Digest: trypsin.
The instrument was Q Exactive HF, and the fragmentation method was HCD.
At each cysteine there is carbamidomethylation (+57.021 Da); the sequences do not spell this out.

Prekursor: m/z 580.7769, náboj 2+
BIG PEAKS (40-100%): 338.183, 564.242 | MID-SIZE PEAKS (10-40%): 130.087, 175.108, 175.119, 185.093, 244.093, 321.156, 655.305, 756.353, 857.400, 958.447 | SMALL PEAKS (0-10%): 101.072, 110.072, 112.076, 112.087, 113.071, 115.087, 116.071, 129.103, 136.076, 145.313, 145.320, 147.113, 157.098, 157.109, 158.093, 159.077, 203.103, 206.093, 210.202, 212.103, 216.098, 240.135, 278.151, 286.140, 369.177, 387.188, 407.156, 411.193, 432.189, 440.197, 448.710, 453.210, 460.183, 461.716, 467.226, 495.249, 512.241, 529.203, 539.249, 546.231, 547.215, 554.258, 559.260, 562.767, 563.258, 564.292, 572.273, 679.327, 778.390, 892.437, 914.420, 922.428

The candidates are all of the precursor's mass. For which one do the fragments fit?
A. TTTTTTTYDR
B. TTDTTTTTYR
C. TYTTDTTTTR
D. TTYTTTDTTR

It's A: TTTTTTTYDR.

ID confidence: 98%
What each peak is:
| m/z | ion |
|---|---|
| 175.12 | y1 |
| 958.45 | y8 |
| 756.35 | y6 |
| 175.11 | a2 |
| 857.40 | y7 |
| 185.09 | b2-H2O |
| 655.31 | y5 |
| 203.10 | b2 |
| 136.08 | Imm-Y |
| 158.09 | y1-NH3 |
| 286.14 | b3-H2O |
| 554.26 | y4 |
| 112.09 | Imm-R-NH3 |
| 453.21 | y3 |
| 387.19 | b4-H2O |
| 157.11 | y1-H2O |